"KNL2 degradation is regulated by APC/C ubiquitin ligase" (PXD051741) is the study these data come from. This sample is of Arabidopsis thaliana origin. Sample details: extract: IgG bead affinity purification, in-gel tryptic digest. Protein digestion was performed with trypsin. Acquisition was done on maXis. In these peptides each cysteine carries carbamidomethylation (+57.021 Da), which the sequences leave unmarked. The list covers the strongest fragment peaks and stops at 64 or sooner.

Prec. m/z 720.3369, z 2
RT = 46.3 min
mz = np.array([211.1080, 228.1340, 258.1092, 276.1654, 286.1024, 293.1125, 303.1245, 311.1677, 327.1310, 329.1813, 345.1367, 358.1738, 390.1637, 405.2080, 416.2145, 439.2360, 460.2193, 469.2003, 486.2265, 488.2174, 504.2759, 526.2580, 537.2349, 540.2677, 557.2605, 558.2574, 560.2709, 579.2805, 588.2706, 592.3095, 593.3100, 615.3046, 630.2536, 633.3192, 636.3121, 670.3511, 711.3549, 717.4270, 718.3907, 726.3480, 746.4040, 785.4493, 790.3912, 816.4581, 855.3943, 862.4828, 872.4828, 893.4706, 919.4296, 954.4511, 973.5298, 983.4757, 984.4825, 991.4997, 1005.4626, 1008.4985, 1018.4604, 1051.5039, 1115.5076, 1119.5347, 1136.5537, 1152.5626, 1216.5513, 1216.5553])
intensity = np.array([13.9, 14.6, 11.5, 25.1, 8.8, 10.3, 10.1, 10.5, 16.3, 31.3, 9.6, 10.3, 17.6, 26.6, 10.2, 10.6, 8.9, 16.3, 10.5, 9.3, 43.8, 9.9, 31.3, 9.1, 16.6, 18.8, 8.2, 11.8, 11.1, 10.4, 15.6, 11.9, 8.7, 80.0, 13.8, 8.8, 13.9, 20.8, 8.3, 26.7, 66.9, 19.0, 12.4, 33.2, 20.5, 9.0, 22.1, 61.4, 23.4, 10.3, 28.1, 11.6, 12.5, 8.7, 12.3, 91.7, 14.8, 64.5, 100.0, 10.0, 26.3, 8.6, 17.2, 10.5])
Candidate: DSTQDFIEVETR
P(correct): 99%
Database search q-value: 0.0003
Neutral mass: 1438.659 Da
Stretches of unproven order: D1-T3, T11-R12
Marked peaks: y2 276.1654, y3 405.2080, y4 504.2759, y5 633.3192, y6 746.4040, y7 893.4706, y8 1008.4985, y9 1136.5537, y5-18 615.3046, y9-17 1119.5347, y9-17^2 560.2709, b3-18 286.1024, TQD-18 internal 327.1310, TQD internal 345.1367